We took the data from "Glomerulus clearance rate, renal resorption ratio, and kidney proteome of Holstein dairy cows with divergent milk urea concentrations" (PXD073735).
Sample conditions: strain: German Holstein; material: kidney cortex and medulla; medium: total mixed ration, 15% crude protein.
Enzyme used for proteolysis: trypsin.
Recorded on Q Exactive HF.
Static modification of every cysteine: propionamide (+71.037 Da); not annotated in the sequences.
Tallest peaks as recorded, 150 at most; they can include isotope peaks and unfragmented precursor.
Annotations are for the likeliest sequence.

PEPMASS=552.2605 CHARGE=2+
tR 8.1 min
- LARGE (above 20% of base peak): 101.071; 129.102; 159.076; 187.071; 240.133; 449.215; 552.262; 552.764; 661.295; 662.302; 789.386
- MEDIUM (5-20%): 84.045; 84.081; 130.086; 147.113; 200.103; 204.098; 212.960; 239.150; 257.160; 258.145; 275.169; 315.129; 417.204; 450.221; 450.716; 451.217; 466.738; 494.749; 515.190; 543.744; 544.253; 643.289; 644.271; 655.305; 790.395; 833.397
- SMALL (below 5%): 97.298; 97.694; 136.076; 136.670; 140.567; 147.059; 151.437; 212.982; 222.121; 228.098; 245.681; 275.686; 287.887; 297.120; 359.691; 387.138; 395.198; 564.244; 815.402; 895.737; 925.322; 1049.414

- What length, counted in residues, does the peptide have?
  Number of residues: 9.

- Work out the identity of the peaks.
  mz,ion
147.113,y1 +K
275.169,y2 +Q
449.215,y3 +C
564.244,y4 +D
661.295,y5 +P
789.386,y6 +K
395.198,y6++
494.749,y8++ +AQ
187.071,b2 +DA
315.129,b3 +Q
655.305,b6 +KPD
129.102,y1-H2O
130.086,y1-NH3
257.160,y2-H2O
258.145,y2-NH3
643.289,y5-H2O
644.271,y5-NH3
450.716,y7-NH3++
297.120,b3-H2O
159.076,a2
543.744,precursor-NH3++
552.262,precursor++
200.103,int(AQ)
515.190,int(PDCQ)
84.045,imm(Q-NH3)
84.081,imm(K-NH3)
101.071,imm(Q)
450.221,y3 iso1
451.217,y7-NH3++ iso1
552.764,precursor++ iso1
662.302,y5 iso1
790.395,y6 iso1

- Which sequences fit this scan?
  DAQKPDCQK (0.99)

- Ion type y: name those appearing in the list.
  y1, y2, y3, y4, y5, y6 and y8.